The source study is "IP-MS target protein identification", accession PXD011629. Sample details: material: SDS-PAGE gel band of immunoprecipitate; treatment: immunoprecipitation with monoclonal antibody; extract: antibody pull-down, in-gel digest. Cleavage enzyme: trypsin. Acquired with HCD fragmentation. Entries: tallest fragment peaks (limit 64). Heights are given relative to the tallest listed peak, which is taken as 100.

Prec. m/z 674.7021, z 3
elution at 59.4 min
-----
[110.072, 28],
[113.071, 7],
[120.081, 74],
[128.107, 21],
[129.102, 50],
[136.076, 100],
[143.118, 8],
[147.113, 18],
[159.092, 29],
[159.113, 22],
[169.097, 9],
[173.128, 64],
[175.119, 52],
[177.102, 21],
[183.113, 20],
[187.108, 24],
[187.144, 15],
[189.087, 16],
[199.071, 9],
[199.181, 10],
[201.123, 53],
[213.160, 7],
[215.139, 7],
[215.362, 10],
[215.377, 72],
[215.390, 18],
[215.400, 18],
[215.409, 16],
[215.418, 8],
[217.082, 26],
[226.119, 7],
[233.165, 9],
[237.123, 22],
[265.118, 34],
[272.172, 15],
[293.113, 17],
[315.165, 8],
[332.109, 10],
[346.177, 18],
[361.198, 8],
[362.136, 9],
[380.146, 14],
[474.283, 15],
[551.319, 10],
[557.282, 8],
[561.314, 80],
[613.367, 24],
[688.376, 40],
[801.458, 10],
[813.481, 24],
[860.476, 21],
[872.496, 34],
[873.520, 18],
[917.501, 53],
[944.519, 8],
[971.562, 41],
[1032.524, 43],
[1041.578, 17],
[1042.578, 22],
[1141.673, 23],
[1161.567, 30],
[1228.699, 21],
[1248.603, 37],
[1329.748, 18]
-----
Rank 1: VTYESLTSGIVAIHSGFKL [0.99]
Modifications: none
Calculated mass: 2021.0833 Da
Matched intensity: 36%
Protein: 2-methoxy-6-polyprenyl-1,4-benzoquinol methylase, mitochondrial (COQ5, Q5HYK3)
Residues: 309-327
Order not shown by the fragments: V1-T2, Y3-L6, G9-I10, S15-L19
Peaks accounted for:
551.32,y(5)
688.38,y(6) +H
801.46,y(7) +I
872.50,y(8) +A
971.56,y(9) +V
1141.67,y(11) +GI
1228.70,y(12) +S
1329.75,y(13) +T
201.12,b(2) +VT
183.11,b(2)-H2O
346.18,b(3)-H2O
173.13,a(2)
362.14,internal YES-H2O
380.15,internal YES
110.07,imm(H)
120.08,imm(F)
136.08,imm(Y)